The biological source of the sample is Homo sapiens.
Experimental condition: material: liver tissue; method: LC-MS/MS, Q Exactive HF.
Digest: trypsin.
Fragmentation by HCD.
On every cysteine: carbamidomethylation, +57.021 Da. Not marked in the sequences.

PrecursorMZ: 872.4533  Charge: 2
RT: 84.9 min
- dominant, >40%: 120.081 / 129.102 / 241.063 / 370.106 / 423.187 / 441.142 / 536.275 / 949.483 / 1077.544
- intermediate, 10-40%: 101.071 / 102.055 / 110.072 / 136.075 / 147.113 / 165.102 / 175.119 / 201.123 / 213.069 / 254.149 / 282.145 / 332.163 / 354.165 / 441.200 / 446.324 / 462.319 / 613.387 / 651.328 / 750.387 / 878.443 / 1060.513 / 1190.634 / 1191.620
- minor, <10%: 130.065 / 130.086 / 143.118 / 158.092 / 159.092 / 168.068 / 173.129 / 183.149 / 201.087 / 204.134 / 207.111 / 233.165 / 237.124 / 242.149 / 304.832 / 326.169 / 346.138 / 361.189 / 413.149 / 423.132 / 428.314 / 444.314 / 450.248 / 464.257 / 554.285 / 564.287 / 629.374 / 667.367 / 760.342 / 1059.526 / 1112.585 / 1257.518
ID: [Gln->pyro-Glu]-QEISLLQAQVSNFQR (0.99)
Mods: cyclisation to pyroglutamate on the N-terminus
Chemical formula: C76H122N22O25
Intensity explained: 49%
Cleavages seen: 11 of 14
Organism: Homo sapiens
Precursor neutral mass: 1742.892 Da
Stretches of unproven order: Q1-I3, F13-Q14
Assigned peaks:
101.07 → Imm-Q
102.06 → Imm-E
120.08 → Imm-F
158.09 → y(1)-17
173.13 → IS-28 internal
175.12 → y(1)
201.12 → IS internal
242.15 → LQ internal
326.17 → a(3)
354.17 → b(3)
423.19 → b(4)-18
441.20 → b(4)
450.25 → y(3)
536.28 → b(5)-18
554.29 → b(5)
564.29 → y(4)
651.33 → y(5)
667.37 → b(6)
750.39 → y(6)
878.44 → y(7)
949.48 → y(8)
1059.53 → y(9)-18
1060.51 → y(9)-17
1077.54 → y(9)
1190.63 → y(10)